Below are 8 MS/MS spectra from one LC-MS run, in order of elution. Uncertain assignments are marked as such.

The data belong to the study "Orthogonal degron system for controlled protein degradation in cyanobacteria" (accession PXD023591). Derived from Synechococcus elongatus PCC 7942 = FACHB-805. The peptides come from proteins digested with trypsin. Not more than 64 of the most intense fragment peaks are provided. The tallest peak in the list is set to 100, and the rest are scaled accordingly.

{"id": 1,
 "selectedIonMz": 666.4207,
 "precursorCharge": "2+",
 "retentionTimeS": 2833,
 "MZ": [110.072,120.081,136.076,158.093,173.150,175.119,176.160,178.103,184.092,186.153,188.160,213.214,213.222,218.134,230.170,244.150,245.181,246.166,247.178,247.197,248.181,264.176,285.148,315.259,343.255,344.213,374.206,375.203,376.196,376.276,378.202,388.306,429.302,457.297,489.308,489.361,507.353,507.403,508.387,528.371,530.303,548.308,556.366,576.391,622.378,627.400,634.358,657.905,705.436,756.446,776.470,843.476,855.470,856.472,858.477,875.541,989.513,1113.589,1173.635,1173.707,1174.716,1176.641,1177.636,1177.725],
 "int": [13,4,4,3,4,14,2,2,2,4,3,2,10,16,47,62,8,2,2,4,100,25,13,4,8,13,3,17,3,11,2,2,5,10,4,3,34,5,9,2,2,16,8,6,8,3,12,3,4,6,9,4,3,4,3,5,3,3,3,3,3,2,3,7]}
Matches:
1. [TMT6plex]-NLVAESIK[TMT6plex] (99%)
Taxon: Synechococcus elongatus
Fragment ions: tag ion (230.170), b1 (344.213), y1 (376.276), a2 (429.302), b2 (457.297), y2 (489.361), a3 (528.371), b3 (556.366), y3 (576.391), b4 (627.400), prec-17(2+) (657.905), y4 (705.436), b5 (756.446), y5 (776.470), b6 (843.476), y6 (875.541)

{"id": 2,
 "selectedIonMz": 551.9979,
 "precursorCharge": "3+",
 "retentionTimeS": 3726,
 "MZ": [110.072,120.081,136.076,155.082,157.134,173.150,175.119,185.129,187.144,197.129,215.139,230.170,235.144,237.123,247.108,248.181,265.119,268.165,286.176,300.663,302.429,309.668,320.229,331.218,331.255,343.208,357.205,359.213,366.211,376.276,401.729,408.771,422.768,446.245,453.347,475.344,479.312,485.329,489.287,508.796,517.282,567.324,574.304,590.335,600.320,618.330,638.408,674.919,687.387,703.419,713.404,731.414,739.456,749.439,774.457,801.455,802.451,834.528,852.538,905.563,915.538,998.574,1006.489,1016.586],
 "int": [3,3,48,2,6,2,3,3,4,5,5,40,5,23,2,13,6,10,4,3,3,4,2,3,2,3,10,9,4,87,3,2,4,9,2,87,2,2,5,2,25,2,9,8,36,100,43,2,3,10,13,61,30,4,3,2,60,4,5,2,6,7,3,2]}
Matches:
1. [TMT6plex]-SVLVPQPDGGVK[TMT6plex] (80%)
2. something else (20%)
Fragment ions: tag ion (230.170), y1 (376.276), y2 (475.344), y5-17 (687.387), y6 (801.455)

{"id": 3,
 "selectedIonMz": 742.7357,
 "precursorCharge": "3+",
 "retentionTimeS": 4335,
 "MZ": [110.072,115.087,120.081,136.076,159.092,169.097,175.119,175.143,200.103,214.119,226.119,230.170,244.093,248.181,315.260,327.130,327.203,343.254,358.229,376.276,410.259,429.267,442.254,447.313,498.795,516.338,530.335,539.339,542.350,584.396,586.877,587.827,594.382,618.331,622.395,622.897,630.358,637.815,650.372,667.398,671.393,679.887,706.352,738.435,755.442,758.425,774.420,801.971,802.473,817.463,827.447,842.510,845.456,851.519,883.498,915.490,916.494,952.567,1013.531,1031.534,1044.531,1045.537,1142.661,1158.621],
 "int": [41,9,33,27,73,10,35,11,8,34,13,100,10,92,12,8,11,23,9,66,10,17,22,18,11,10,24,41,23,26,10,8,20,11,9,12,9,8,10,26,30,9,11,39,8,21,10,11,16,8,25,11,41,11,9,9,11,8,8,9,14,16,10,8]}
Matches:
1. [TMT6plex]-GAALESSWNETLAQYK[TMT6plex] (99%)
Taxon: Synechococcus elongatus
Fragment ions: immonium Y (136.076), immonium W (159.092), tag ion (230.170), b2 (358.229), y1 (376.276), b3 (429.267), y2 (539.339), b4 (542.350), y3-17 (650.372), y3 (667.398), b5 (671.393), y4 (738.435), b6 (758.425), a7 (817.463), b7-18 (827.447), b7 (845.456), y5 (851.519), y6 (952.567), b8-18 (1013.531), b8 (1031.534)

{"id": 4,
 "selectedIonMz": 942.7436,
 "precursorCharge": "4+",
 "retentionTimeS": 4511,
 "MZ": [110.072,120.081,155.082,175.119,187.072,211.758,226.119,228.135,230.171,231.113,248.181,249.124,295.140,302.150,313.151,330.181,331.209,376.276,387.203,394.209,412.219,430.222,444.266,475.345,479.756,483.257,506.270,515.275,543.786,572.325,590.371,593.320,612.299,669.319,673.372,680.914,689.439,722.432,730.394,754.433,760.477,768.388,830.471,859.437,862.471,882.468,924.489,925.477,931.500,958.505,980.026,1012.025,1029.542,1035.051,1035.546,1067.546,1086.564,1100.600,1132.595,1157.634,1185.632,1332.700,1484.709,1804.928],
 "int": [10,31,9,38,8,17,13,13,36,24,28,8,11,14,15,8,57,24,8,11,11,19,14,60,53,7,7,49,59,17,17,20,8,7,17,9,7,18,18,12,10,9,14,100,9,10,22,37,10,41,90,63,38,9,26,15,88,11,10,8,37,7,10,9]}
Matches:
1. [TMT6plex]-VDGATGEVAGVFTAIQPSDTDM[Oxidation]GGK[TMT6plex]EAVDVK[TMT6plex] (99%)
Taxon: Synechococcus elongatus
Fragment ions: immonium F (120.081), int GE (187.072), int QP (226.119), int VAG (228.135), tag ion (230.171), int FT-18 (231.113), int FT (249.124), int QPS-18 (295.140), int QPS (313.151), y1 (376.276), b2 (444.266), y2 (475.345), b4 (572.325), y3 (590.371), b5 (673.372), y9(2+) (680.914), y4 (689.439), y10-64(2+) (722.432), b6 (730.394), y10(2+) (754.433), y5 (760.477), y12-64(2+) (830.471), b7 (859.437), y12(2+) (862.471), b8 (958.505), y15-64(2+) (980.026), y15(2+) (1012.025), b9 (1029.542), y16-17(2+) (1067.546), b10 (1086.564), y17-64(2+) (1100.600), y17(2+) (1132.595), a11 (1157.634), b11 (1185.632), b12 (1332.700)

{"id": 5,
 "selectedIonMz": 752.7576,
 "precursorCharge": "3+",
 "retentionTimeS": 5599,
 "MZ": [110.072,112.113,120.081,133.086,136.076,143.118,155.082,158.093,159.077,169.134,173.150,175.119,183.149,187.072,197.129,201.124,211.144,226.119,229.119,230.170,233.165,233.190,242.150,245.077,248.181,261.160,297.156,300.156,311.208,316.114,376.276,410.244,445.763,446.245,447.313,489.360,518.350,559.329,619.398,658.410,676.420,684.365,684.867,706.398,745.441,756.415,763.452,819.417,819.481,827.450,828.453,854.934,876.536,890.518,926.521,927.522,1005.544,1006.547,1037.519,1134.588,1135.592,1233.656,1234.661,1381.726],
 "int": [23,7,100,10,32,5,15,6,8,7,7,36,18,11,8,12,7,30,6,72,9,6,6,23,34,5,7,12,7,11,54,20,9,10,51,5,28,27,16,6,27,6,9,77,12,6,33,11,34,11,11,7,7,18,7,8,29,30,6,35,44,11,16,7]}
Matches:
1. [TMT6plex]-SELFIADEVFLSGTAAK[TMT6plex] (99%)
Taxon: Synechococcus elongatus
Fragment ions: immonium F (120.081), int GT (159.077), int AD (187.072), int LS (201.124), int EV (229.119), tag ion (230.170), int LF-28 (233.165), int DE (245.077), int LF (261.160), int IAD (300.156), int ADE (316.114), y1 (376.276), b2 (446.245), y2 (447.313), y3 (518.350), b3 (559.329), y4 (619.398), y5-18 (658.410), y5 (676.420), b4 (706.398), y6-18 (745.441), y6 (763.452), b5 (819.481), y7 (876.536), b6 (890.518), b7 (1005.544), b7+i (1006.547), b8 (1134.588), b8+i (1135.592), b9 (1233.656), b9+i (1234.661)

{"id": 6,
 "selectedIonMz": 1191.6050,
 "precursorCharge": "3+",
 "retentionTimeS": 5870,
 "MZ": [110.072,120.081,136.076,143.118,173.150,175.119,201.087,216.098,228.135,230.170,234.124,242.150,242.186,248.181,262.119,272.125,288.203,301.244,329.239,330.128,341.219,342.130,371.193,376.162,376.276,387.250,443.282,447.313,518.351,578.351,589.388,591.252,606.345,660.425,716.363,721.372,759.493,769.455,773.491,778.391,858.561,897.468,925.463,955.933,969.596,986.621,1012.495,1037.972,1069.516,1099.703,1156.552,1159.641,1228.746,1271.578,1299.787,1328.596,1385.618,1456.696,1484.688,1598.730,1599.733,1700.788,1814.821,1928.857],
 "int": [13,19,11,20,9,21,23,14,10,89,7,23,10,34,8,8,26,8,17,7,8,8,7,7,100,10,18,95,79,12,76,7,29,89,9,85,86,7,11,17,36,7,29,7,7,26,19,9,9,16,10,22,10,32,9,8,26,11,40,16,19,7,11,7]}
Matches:
1. [TMT6plex]-VNYNGFSGSDGGVNTNNFAEAELQVVAAAAK[TMT6plex] (90%)
Taxon: Synechococcus elongatus
Fragment ions: immonium F (120.081), immonium Y (136.076), int AE (201.087), int NT (216.098), int QV (228.135), tag ion (230.170), int NF-28 (234.124), int LQ (242.150), int NF (262.119), int AEA (272.125), a1 (301.244), b1 (329.239), int EAE (330.128), int LQV (341.219), int ELQ (371.193), int NNF (376.162), y1 (376.276), b2 (443.282), y2 (447.313), y3 (518.351), a3 (578.351), y4 (589.388), b3 (606.345), y5 (660.425), y6 (759.493), y7 (858.561), y8-17 (969.596), y8 (986.621), y9 (1099.703), y10 (1228.746), y11 (1299.787)

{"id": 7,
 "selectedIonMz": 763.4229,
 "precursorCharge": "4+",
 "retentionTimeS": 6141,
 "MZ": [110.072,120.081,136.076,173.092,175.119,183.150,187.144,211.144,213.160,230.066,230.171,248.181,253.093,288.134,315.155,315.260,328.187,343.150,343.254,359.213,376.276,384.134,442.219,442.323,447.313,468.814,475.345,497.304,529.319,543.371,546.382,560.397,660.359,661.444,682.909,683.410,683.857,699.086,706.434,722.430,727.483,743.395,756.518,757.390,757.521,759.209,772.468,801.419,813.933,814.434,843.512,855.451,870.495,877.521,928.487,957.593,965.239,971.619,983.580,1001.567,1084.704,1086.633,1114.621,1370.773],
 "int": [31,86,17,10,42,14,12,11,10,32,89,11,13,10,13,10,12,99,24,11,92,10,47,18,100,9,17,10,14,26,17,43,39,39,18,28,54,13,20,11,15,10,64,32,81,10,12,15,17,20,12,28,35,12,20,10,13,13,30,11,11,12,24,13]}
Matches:
1. [TMT6plex]-ELGMPIIMHDFLTAGFTANTTLAK[TMT6plex] (99%)
Taxon: Synechococcus elongatus
Fragment ions: immonium H (110.072), immonium F (120.081), int TA (173.092), int PI-28 (183.150), int PI (211.144), tag ion (230.171), int HD (253.093), b1 (359.213), y1 (376.276), int MHD (384.134), y2 (447.313), b3 (529.319), y3-17 (543.371), y3 (560.397), b4 (660.359), y4 (661.444), b10(2+) (683.857), b11(2+) (757.390), b12(2+) (813.933), b12(2+)+i (814.434), b13-18(2+) (855.451), b6 (870.495), b15(2+) (928.487), b7 (983.580), a8 (1086.633), b8 (1114.621)

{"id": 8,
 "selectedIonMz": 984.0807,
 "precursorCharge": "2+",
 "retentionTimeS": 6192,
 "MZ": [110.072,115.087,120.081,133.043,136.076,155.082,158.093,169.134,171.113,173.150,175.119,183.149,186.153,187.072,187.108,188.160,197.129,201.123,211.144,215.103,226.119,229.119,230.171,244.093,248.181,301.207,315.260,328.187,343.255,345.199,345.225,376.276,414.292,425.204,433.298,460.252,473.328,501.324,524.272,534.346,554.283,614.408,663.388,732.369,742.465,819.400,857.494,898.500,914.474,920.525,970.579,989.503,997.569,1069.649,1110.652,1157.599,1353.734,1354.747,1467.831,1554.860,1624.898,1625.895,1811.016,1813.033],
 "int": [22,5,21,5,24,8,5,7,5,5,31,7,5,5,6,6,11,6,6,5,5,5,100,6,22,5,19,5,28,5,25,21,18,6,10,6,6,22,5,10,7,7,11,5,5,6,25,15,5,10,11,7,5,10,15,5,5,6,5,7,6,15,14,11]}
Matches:
1. [TMT6plex]-IASIQDLVPVLEDVAR (90%)
Taxon: Synechococcus sp.
Fragment ions: y1-17 (158.093), y1 (175.119), tag ion (230.171), a1 (315.260), int DLV (328.187), b1 (343.255), y3 (345.225), b2 (414.292), y4 (460.252), a3 (473.328), b3 (501.324), int PVLED (554.283), b4 (614.408), b5 (742.465), b6 (857.494), y8 (898.500), b7 (970.579), y9 (997.569), b8 (1069.649), y10 (1110.652), y12 (1353.734), y12+i (1354.747), y15 (1624.898)